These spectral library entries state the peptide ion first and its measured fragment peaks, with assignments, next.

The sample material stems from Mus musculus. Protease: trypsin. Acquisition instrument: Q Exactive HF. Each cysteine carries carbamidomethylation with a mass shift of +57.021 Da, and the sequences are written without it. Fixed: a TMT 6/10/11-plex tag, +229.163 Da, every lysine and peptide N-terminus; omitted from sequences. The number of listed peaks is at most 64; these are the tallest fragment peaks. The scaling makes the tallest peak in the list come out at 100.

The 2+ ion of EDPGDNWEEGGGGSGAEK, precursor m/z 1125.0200
m/z: 110.072 I: 6
m/z: 159.092 I: 2 id: Imm-W
m/z: 173.150 I: 4
m/z: 175.119 I: 7
m/z: 175.156 I: 2
m/z: 176.160 I: 4
m/z: 186.153 I: 4
m/z: 188.160 I: 6
m/z: 229.167 I: 2
m/z: 230.170 I: 61 id: whole tag
m/z: 248.181 I: 2
m/z: 266.126 I: 2
m/z: 331.218 I: 16 id: a1
m/z: 359.213 I: 27 id: b1
m/z: 376.241 I: 3
m/z: 376.276 I: 24 id: y1
m/z: 377.222 I: 2
m/z: 384.151 I: 3 id: int(PGDN)
m/z: 402.255 I: 12
m/z: 428.234 I: 2
m/z: 435.272 I: 2
m/z: 445.261 I: 8
m/z: 456.230 I: 2 id: b2-H2O
m/z: 473.255 I: 5
m/z: 474.240 I: 100 id: b2
m/z: 505.319 I: 9 id: y2
m/z: 528.299 I: 2
m/z: 542.237 I: 2
m/z: 556.294 I: 4
m/z: 576.357 I: 5 id: y3
m/z: 627.330 I: 4
m/z: 628.320 I: 3 id: b4
m/z: 633.378 I: 8 id: y4
m/z: 645.341 I: 2
m/z: 671.356 I: 2
m/z: 714.360 I: 3
m/z: 720.410 I: 5 id: y5
m/z: 743.342 I: 23 id: b5
m/z: 777.434 I: 4 id: y6
m/z: 834.453 I: 6 id: y7
m/z: 857.386 I: 6 id: b6
m/z: 881.478 I: 2
m/z: 891.474 I: 6 id: y8
m/z: 948.496 I: 14 id: y9
m/z: 955.504 I: 2
m/z: 956.509 I: 2
m/z: 1015.464 I: 3
m/z: 1043.447 I: 2
m/z: 1054.547 I: 3
m/z: 1055.550 I: 4
m/z: 1059.529 I: 2 id: y10-H2O
m/z: 1077.540 I: 7 id: y10
m/z: 1084.047 I: 2
m/z: 1092.559 I: 5
m/z: 1142.582 I: 2
m/z: 1172.511 I: 3 id: b8
m/z: 1206.583 I: 5 id: y11
m/z: 1229.613 I: 2
m/z: 1301.546 I: 2 id: b9
m/z: 1392.664 I: 3 id: y12
m/z: 1470.759 I: 2
m/z: 1506.702 I: 3 id: y13
m/z: 1557.788 I: 2
m/z: 1775.803 I: 4 id: y16
Posterior probability: 0.90

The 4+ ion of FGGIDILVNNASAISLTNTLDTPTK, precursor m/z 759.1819
m/z: 120.081 I: 4 id: Imm-F
m/z: 169.098 I: 5
m/z: 169.134 I: 4
m/z: 175.119 I: 4
m/z: 197.129 I: 5 id: int(LT-H2O)
m/z: 199.108 I: 7 id: int(TP)
m/z: 201.124 I: 7 id: int(IS)
m/z: 215.140 I: 4 id: int(LT)
m/z: 216.098 I: 7 id: int(TN)
m/z: 227.103 I: 12
m/z: 229.094 I: 8 id: int(NN)
m/z: 230.171 I: 40 id: whole tag
m/z: 287.692 I: 7 id: y3 2+
m/z: 299.135 I: 5
m/z: 300.131 I: 5 id: int(NNA)
m/z: 324.156 I: 4
m/z: 341.182 I: 4
m/z: 359.214 I: 10
m/z: 376.276 I: 37 id: y1
m/z: 377.240 I: 4 id: b1
m/z: 416.741 I: 4
m/z: 459.314 I: 13 id: y2-H2O
m/z: 472.298 I: 14
m/z: 473.291 I: 5
m/z: 477.324 I: 17 id: y2
m/z: 487.309 I: 4
m/z: 489.262 I: 5
m/z: 491.283 I: 7 id: b3
m/z: 505.790 I: 14
m/z: 523.312 I: 6
m/z: 537.790 I: 11
m/z: 571.855 I: 4
m/z: 574.340 I: 6
m/z: 574.380 I: 55 id: y3
m/z: 585.382 I: 28
m/z: 604.367 I: 10 id: b4
m/z: 628.397 I: 5
m/z: 631.400 I: 4
m/z: 638.340 I: 7
m/z: 672.380 I: 5
m/z: 672.882 I: 5
m/z: 675.425 I: 21 id: y4
m/z: 687.425 I: 8
m/z: 698.467 I: 33
m/z: 719.394 I: 100 id: b5
m/z: 741.445 I: 4
m/z: 772.441 I: 7 id: y5-H2O
m/z: 790.452 I: 16 id: y5
m/z: 797.025 I: 8
m/z: 804.485 I: 6 id: a6
m/z: 816.471 I: 4
m/z: 832.479 I: 57 id: b6
m/z: 861.054 I: 7
m/z: 894.587 I: 7
m/z: 903.526 I: 4
m/z: 913.522 I: 9
m/z: 917.578 I: 5
m/z: 945.563 I: 34 id: b7
m/z: 982.118 I: 5
m/z: 1010.575 I: 7
m/z: 1031.582 I: 5
m/z: 1044.633 I: 10 id: b8
m/z: 1136.730 I: 4
m/z: 1265.766 I: 5
Posterior probability: 0.99

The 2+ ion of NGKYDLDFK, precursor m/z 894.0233
m/z: 100.097 I: 2
m/z: 100.104 I: 2
m/z: 110.072 I: 4
m/z: 120.081 I: 2 id: Imm-F
m/z: 136.076 I: 2 id: Imm-Y
m/z: 155.126 I: 3
m/z: 156.123 I: 4
m/z: 158.136 I: 4
m/z: 159.133 I: 3
m/z: 173.150 I: 7
m/z: 175.119 I: 6
m/z: 175.157 I: 3
m/z: 176.160 I: 7
m/z: 186.153 I: 7
m/z: 188.160 I: 9
m/z: 229.167 I: 3
m/z: 230.171 I: 100 id: whole tag
m/z: 247.197 I: 2
m/z: 248.181 I: 2
m/z: 273.212 I: 2
m/z: 313.244 I: 2
m/z: 315.260 I: 5
m/z: 316.219 I: 3 id: a1
m/z: 343.255 I: 6
m/z: 344.213 I: 9 id: b1
m/z: 376.276 I: 18 id: y1
m/z: 401.236 I: 3 id: b2
m/z: 418.262 I: 3
m/z: 457.299 I: 3
m/z: 473.328 I: 2
m/z: 518.795 I: 5 id: b5 2+
m/z: 523.345 I: 40 id: y2
m/z: 571.321 I: 2
m/z: 572.326 I: 12
m/z: 632.851 I: 4 id: b7 2+
m/z: 638.371 I: 6 id: y3
m/z: 691.398 I: 2
m/z: 693.381 I: 3 id: int(GKYD)
m/z: 719.395 I: 4
m/z: 722.917 I: 2
m/z: 730.500 I: 7 id: a3
m/z: 751.458 I: 9 id: y4
m/z: 758.494 I: 10 id: b3
m/z: 790.430 I: 2
m/z: 866.479 I: 2 id: y5
m/z: 879.463 I: 3
m/z: 881.465 I: 2
m/z: 882.467 I: 3
m/z: 885.507 I: 2 id: precursor-NH3 2+
m/z: 921.559 I: 2 id: b4
m/z: 1019.557 I: 2 id: b5-NH3
m/z: 1029.554 I: 3 id: y6
m/z: 1036.587 I: 20 id: b5
m/z: 1107.572 I: 4
m/z: 1109.578 I: 3
m/z: 1149.672 I: 3 id: b6
m/z: 1264.697 I: 14 id: b7
m/z: 1429.770 I: 2
m/z: 1612.879 I: 2
m/z: 1614.879 I: 2
m/z: 1615.892 I: 3
m/z: 1628.900 I: 2
m/z: 1629.915 I: 6
m/z: 1630.910 I: 8
Posterior probability: 0.99

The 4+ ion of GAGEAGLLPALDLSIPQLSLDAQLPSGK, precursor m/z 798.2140
m/z: 101.072 I: 4 id: Imm-Q
m/z: 115.087 I: 6
m/z: 120.081 I: 5
m/z: 133.086 I: 3
m/z: 141.103 I: 8 id: int(PA-CO)
m/z: 169.097 I: 21 id: int(PA)
m/z: 173.129 I: 3 id: int(LS-CO)
m/z: 198.124 I: 4 id: int(PQ-CO)
m/z: 200.103 I: 2 id: int(AQ)
m/z: 201.124 I: 6 id: int(LS)
m/z: 211.145 I: 2 id: int(LP)
m/z: 221.093 I: 6
m/z: 226.119 I: 32 id: int(PQ)
m/z: 229.119 I: 4 id: int(LD)
m/z: 230.171 I: 18 id: whole tag
m/z: 242.150 I: 3 id: int(QL)
m/z: 282.182 I: 8 id: int(LPA)
m/z: 298.140 I: 4 id: int(DLS-H2O)
m/z: 308.169 I: 3
m/z: 309.195 I: 8 id: y4 2+
m/z: 315.130 I: 2 id: int(DAQ)
m/z: 316.151 I: 5 id: int(DLS)
m/z: 336.679 I: 3
m/z: 339.203 I: 15 id: int(IPQ)
m/z: 351.203 I: 3
m/z: 376.276 I: 13 id: y1
m/z: 393.222 I: 4
m/z: 397.209 I: 35 id: int(PALD)
m/z: 408.225 I: 9
m/z: 411.224 I: 3
m/z: 426.235 I: 6 id: int(SIPQ)
m/z: 433.298 I: 14 id: y2
m/z: 449.204 I: 4
m/z: 449.764 I: 3
m/z: 510.293 I: 5 id: int(PALDL)
m/z: 516.297 I: 3 id: a4
m/z: 520.330 I: 19 id: y3
m/z: 539.321 I: 3 id: int(PQLSL)
m/z: 544.294 I: 11 id: b4
m/z: 579.315 I: 6
m/z: 597.325 I: 3 id: b5-H2O
m/z: 599.373 I: 3 id: y4-H2O
m/z: 615.331 I: 8 id: b5
m/z: 616.382 I: 4
m/z: 617.383 I: 100 id: y4
m/z: 654.346 I: 9 id: b6-H2O
m/z: 671.351 I: 2
m/z: 672.353 I: 50 id: b6
m/z: 692.399 I: 3
m/z: 730.468 I: 12 id: y5
m/z: 742.411 I: 3
m/z: 757.443 I: 19 id: a7
m/z: 784.437 I: 4
m/z: 785.438 I: 67 id: b7
m/z: 841.502 I: 2 id: y6-NH3
m/z: 853.444 I: 4
m/z: 858.529 I: 3 id: y6
m/z: 870.528 I: 6 id: a8
m/z: 897.518 I: 3
m/z: 898.522 I: 60 id: b8
m/z: 929.565 I: 5 id: y7
m/z: 1044.591 I: 4 id: y8
m/z: 1066.613 I: 5 id: b10
m/z: 1294.722 I: 3 id: b12
Posterior probability: 0.99